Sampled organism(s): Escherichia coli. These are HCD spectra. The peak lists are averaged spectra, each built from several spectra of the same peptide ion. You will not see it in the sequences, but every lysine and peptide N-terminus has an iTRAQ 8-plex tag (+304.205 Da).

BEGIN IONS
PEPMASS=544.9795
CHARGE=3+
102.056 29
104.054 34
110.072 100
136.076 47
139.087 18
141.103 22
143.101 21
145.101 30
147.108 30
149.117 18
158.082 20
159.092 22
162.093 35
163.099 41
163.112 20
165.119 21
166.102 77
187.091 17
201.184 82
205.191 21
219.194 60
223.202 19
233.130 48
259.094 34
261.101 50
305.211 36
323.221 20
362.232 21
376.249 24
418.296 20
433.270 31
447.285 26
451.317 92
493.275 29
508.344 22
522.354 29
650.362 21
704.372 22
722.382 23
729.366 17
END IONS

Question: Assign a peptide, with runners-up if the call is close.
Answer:
1) AAMGSLEFAK: 0.99

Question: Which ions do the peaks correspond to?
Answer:
451.317 → y1+
522.354 → y2+
376.249 → b1+
447.285 → b2+
722.382 → b5+
704.372 → b5-H2O+
102.056 → immonium E
104.054 → immonium M
305.211 → whole tag